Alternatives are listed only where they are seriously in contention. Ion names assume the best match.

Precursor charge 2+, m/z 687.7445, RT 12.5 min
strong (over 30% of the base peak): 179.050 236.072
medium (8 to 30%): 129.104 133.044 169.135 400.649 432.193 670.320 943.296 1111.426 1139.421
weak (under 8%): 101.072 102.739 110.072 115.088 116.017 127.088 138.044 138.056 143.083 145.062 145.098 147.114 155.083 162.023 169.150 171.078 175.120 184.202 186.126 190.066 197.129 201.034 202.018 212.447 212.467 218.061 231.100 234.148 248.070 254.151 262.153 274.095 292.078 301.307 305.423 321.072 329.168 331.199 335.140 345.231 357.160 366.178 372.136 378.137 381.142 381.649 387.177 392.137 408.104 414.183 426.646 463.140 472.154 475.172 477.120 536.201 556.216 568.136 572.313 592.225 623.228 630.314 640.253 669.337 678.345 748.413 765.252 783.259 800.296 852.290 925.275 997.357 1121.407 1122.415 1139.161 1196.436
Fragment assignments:
* 179.050 = y1 +C[+57.0215]
* 236.072 = y2 +G
* 335.140 = y3 +V
* 432.193 = y4 +P
* 592.225 = y5 +C[+57.0215]
* 536.201 = b4
* 623.228 = b5 +S
* 783.259 = b6 +C[+57.0215]
* 392.137 = b6++
* 943.296 = b7 +C[+57.0215]
* 472.154 = b7++
* 1139.421 = b9 +PV
* 1196.436 = b10 +G
* 218.061 = y2-H2O
* 414.183 = y4-H2O
* 765.252 = b6-H2O
* 925.275 = b7-H2O
* 463.140 = b7-H2O++
* 1121.407 = b9-H2O
* 1111.426 = a9
* 169.135 = PV-CO internal
* 197.129 = PV internal
* 248.070 = SC[+57.0215] internal
* 254.151 = PVG internal
* 321.072 = C[+57.0215]C[+57.0215] internal
* 357.160 = C[+57.0215]PV internal
* 408.104 = SC[+57.0215]C[+57.0215] internal
* 568.136 = C[+57.0215]C[+57.0215]SC[+57.0215] internal
* 133.044 = imm C(cam)
* 1122.415 = b9-H2O isotope
Ranking:
  KSC[+57.0215]C[+57.0215]SC[+57.0215]C[+57.0215]PVGC[+57.0215] (prob. 99%)
Molecular formula: C49H83N17O19S5
Matched intensity: 68%
Bond coverage: 7 of 10
Peptide ends: one end was not made by the enzyme
Order not shown by the fragments: K1-C4

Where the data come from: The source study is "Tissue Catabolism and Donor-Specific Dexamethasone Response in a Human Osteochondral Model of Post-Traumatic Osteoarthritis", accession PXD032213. Origin (species): Homo sapiens. Experimental condition: material: explant culture medium; clinical group: normal (Collins grade 0-1); treatment: mechanical injury + TNF-alpha/IL-6/sIL-6R; dose: 60% strain impact; 25 ng/mL TNF-alpha + 50 ng/mL IL-6 + 250 ng/mL sIL-6R; time: pooled medium days 3-21; medium: low-glucose phenol red-free DMEM. The protein sample was treated with trypsin for digestion. Recorded with HCD fragmentation (instrument: Q Exactive HF-X).